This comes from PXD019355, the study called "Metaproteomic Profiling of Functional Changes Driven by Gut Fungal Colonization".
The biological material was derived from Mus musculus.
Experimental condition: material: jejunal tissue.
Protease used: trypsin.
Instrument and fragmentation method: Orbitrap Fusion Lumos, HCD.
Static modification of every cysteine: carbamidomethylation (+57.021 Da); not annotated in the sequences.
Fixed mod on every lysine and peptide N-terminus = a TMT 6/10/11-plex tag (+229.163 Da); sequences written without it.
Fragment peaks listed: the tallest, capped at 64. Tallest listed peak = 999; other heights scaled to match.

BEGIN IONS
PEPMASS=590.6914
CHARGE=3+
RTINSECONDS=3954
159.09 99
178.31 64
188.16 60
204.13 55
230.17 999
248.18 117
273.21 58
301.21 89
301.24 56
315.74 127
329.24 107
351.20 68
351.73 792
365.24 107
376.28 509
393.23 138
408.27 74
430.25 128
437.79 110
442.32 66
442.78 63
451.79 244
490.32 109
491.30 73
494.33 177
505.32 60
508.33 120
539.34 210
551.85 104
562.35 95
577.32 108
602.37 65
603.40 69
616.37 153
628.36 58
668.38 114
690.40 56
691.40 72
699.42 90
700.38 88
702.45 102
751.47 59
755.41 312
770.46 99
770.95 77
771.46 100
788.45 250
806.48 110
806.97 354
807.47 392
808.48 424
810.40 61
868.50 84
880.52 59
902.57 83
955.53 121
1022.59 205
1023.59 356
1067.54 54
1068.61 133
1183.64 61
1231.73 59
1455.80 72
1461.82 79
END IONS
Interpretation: KDISLSEYK
How sure: confident, 99%
Modified residues: only the fixed ones; Formula: C72[13C]12H139N14[15N]3O23; Theoretical neutral mass: 1769.0543 Da; Precursor error: -1.1 ppm; Explained intensity: 45%; Cleavages seen: 8 of 8
Explained peaks: {"230.17": "intact tag", "351.73": "b2++", "376.28": "y1", "408.27": "b3++", "442.78": "b4-H2O++", "451.79": "b4++", "508.33": "b5++", "539.34": "y2", "551.85": "b6++", "616.37": "b7++", "668.38": "y3", "702.45": "b2", "755.41": "y4", "868.50": "y5", "902.57": "b4", "955.53": "y6", "1068.61": "y7", "1183.64": "y8", "1231.73": "b7"}